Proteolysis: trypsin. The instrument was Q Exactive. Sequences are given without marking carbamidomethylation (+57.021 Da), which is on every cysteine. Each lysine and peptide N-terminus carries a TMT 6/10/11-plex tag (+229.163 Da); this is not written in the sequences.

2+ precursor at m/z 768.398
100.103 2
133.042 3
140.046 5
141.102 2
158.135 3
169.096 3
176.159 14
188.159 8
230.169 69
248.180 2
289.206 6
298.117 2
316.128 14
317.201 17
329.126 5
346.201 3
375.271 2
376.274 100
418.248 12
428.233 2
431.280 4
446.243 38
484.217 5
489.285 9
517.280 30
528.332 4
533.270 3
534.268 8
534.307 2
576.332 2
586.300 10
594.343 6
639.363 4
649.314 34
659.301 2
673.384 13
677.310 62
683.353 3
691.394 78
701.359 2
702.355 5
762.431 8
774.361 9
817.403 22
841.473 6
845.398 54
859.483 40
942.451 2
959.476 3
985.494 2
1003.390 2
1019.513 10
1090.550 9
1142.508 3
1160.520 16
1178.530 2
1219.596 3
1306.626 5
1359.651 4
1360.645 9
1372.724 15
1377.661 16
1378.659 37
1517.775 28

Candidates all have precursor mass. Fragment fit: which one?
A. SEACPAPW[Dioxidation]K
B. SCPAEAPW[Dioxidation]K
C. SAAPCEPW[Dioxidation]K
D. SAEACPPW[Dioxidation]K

Best fit: A
For the b and y ions, the match counts are 16 for A, 11 for B, 8 for C and 10 for D.

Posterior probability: 0.90
Ion assignments: 133.042 C(cam) immonium; 141.102 int. PA-CO; 169.096 int. PA; 230.169 cleaved tag; 289.206 a1; 316.128 int. PW[Dioxidation]; 317.201 b1; 329.126 int. ACP; 376.274 y1; 418.248 a2; 428.233 b2-H2O; 446.243 b2; 484.217 int. PAPW[Dioxidation]; 489.285 a3; 517.280 b3; 576.332 y2-H2O; 594.343 y2; 649.314 a4; 659.301 b4-H2O; 673.384 y3-H2O; 677.310 b4; 691.394 y3; 762.431 y4; 774.361 b5; 817.403 a6; 845.398 b6; 859.483 y5; 942.451 b7; 1019.513 y6; 1090.550 y7; 1142.508 b8-H2O; 1160.520 b8; 1219.596 y8